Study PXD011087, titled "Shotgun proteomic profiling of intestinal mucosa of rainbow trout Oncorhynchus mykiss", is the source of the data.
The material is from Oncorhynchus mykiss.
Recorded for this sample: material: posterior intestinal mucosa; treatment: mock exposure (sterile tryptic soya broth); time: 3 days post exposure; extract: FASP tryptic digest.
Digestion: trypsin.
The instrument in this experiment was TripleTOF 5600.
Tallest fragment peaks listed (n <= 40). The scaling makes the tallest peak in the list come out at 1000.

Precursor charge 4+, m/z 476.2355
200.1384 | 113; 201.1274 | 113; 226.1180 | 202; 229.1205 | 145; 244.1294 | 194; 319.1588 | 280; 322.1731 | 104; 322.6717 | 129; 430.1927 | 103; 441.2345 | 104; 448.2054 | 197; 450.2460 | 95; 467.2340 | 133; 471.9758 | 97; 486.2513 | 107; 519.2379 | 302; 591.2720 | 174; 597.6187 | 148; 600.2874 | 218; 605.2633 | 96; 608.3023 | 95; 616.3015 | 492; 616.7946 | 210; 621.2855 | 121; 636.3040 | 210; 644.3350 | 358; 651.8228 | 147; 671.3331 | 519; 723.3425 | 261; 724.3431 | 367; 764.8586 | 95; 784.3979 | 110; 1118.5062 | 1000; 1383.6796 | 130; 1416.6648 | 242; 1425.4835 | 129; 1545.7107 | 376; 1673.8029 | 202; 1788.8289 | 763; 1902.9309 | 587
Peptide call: LDKENAIDRAEQAEGDK
Probability: 0.99
Not ruled out: none found
Modified residues: none | Chemical formula: C77H128N24O32 | Mass error: +0.1 ppm | Share of listed intensity explained: 59% | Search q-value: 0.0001 | Order not shown by the fragments: D8-Q12, G15-K17
Labelled peaks: b2 (229.1205), y2-H2O (244.1294), y3 (319.1588), y4-H2O (430.1927), y4 (448.2054), precursor-NH3 4+ (471.9758), b4 (486.2513), y5 (519.2379), b5 (600.2874), y11 2+ (616.3015), y12 2+ (651.8228), b6 (671.3331), y14-NH3 2+ (764.8586), y10 (1118.5062), b12 (1383.6796), y13 (1416.6648), y14 (1545.7107), y15 (1673.8029), y16 (1788.8289)